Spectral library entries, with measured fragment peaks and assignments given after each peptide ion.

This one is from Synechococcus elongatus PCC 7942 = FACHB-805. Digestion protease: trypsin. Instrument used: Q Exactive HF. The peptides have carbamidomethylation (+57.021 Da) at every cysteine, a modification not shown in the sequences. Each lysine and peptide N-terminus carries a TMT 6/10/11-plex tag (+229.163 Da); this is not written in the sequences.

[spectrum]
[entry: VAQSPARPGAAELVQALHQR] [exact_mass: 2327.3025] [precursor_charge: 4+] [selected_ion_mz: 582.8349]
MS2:
MZ = 110.072 | height = 269 | assignment = imm(H)
MZ = 112.087 | height = 102 | assignment = imm(R-NH3)
MZ = 112.113 | height = 49
MZ = 115.087 | height = 63
MZ = 116.071 | height = 46
MZ = 120.081 | height = 173
MZ = 136.076 | height = 335
MZ = 143.118 | height = 55
MZ = 155.082 | height = 54 | assignment = internal-PG
MZ = 158.093 | height = 85 | assignment = y1-NH3
MZ = 175.119 | height = 557 | assignment = y1
MZ = 176.160 | height = 46
MZ = 199.144 | height = 124
MZ = 211.482 | height = 68
MZ = 212.280 | height = 47
MZ = 220.622 | height = 83 | assignment = y3^2+
MZ = 226.119 | height = 74 | assignment = internal-PGA
MZ = 227.139 | height = 158
MZ = 230.171 | height = 494 | assignment = whole tag
MZ = 248.181 | height = 380
MZ = 254.114 | height = 56
MZ = 255.134 | height = 86
MZ = 286.151 | height = 67 | assignment = y2-NH3
MZ = 301.244 | height = 74 | assignment = a1
MZ = 303.178 | height = 120 | assignment = y2
MZ = 316.186 | height = 67
MZ = 329.239 | height = 105 | assignment = b1
MZ = 331.218 | height = 71
MZ = 343.254 | height = 112
MZ = 367.707 | height = 52
MZ = 368.198 | height = 50 | assignment = y6-NH3^2+
MZ = 373.699 | height = 242
MZ = 376.276 | height = 74
MZ = 380.157 | height = 112
MZ = 381.160 | height = 195
MZ = 399.171 | height = 97
MZ = 400.276 | height = 56 | assignment = b2
MZ = 423.210 | height = 73 | assignment = y3-NH3
MZ = 440.237 | height = 193 | assignment = y3
MZ = 470.282 | height = 47 | assignment = b7^2+
MZ = 528.335 | height = 70 | assignment = b3
MZ = 541.355 | height = 126
MZ = 544.295 | height = 48
MZ = 545.297 | height = 53
MZ = 545.796 | height = 57
MZ = 553.321 | height = 173 | assignment = y4
MZ = 568.841 | height = 60
MZ = 604.360 | height = 136
MZ = 610.318 | height = 61
MZ = 615.366 | height = 57 | assignment = b4
MZ = 618.357 | height = 239 | assignment = b11^2+
MZ = 624.358 | height = 285 | assignment = y5
MZ = 654.438 | height = 60
MZ = 668.881 | height = 369
MZ = 674.373 | height = 59
MZ = 682.878 | height = 999 | assignment = b12^2+
MZ = 725.424 | height = 152
MZ = 735.389 | height = 119 | assignment = y6-NH3
MZ = 739.420 | height = 296 | assignment = b13^2+
MZ = 752.417 | height = 273 | assignment = y6
MZ = 781.443 | height = 51
MZ = 788.955 | height = 86 | assignment = b14^2+
MZ = 851.485 | height = 89 | assignment = y7
MZ = 853.486 | height = 50
Match probability: 0.99